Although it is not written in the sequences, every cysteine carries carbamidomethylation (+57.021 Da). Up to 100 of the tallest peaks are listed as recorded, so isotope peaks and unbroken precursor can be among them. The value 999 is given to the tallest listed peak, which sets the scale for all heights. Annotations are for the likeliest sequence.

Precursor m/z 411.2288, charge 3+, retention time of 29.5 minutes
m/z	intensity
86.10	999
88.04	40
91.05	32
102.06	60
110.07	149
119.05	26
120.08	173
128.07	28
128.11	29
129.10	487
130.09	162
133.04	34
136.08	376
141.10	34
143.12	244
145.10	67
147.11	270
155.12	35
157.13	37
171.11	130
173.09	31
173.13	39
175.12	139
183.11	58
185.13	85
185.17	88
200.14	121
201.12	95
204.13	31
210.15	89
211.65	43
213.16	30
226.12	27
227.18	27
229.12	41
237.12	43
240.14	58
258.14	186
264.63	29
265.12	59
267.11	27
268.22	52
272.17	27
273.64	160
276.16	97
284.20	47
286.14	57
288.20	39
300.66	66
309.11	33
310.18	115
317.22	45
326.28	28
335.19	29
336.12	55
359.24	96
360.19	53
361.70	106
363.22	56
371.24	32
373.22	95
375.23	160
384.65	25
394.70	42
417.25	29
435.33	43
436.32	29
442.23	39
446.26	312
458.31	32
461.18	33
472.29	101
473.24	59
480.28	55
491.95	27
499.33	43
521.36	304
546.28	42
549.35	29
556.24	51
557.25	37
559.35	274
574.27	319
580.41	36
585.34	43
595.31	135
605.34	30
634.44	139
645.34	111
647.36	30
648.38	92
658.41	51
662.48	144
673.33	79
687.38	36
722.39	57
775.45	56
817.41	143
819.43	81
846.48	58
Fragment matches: 147.11 y1 +K; 276.16 y2 +E; 375.23 y3 +V; 446.26 y4 +A; 559.35 y5 +L; 658.41 y6 +V; 461.18 b4; 574.27 b5 +I; 673.33 b6 +V; 129.10 y1-H2O; 130.09 y1-NH3; 258.14 y2-H2O; 133.04 a1; 645.34 a6; 284.20 int VLA; 286.14 int DGI; 86.10 imm. L/I; 88.04 imm. D; 102.06 imm. E
Proposed peptide: CKDGIVLAVEK (very strong, 99%)
Modified residues: only the fixed ones | Precursor error: +0.3 ppm | Cleavages seen: 7 of 10 | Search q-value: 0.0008 | Protein's organism: Candida albicans | Measured neutral mass: 1230.665 Da | Residues the ladder does not order: C1-G4

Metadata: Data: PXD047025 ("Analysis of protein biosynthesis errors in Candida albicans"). The sample derives from Candida albicans. Digestion protease: trypsin. Note that the instrument was Q Exactive.